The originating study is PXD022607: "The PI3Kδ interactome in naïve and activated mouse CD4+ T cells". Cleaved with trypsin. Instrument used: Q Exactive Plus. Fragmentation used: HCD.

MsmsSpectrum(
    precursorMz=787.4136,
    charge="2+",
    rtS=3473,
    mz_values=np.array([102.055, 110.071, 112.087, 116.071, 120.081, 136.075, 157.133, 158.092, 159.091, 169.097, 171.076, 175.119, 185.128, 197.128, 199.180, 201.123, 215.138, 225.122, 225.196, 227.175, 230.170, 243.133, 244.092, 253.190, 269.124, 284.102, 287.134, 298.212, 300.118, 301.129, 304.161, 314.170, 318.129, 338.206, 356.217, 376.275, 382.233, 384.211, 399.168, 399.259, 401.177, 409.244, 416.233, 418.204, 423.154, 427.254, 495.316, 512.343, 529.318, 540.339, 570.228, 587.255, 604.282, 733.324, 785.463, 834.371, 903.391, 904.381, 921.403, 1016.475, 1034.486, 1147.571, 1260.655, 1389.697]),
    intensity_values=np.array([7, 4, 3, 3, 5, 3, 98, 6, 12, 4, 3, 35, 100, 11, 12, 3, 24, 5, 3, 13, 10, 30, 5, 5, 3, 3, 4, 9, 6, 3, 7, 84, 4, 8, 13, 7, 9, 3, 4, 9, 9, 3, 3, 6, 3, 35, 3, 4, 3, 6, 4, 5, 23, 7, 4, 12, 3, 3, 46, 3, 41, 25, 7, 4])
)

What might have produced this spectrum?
{"AIEILISTEWNER": "very high, 99%"}

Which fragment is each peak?
102.055,imm E
112.087,imm R-NH3
157.133,a2
158.092,y1-NH3
159.091,imm W
175.119,y1
185.128,b2
199.180,int(IL-CO)
201.123,int(IS)
215.138,int(IE-CO)
225.122,int(IE-H2O)
227.175,int(IL)
243.133,int(IE)
244.092,int(NE)
287.134,y2-NH3
300.118,int(STE-H2O)
301.129,int(WN)
304.161,y2
314.170,b3
318.129,int(STE)
338.206,int(IEI-H2O)
356.217,int(IEI)
399.259,a4
401.177,y3-NH3
409.244,b4-H2O
418.204,y3
427.254,b4
512.343,a5
540.339,b5
587.255,y4-NH3
604.282,y4
733.324,y5
834.371,y6
903.391,y7-H2O
904.381,y7-NH3
921.403,y7
1016.475,y8-H2O
1034.486,y8
1147.571,y9
1260.655,y10
1389.697,y11

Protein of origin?
Phosphatidylinositol 3-kinase regulatory subunit alpha (Pik3r1, P26450), residues 289 to 301.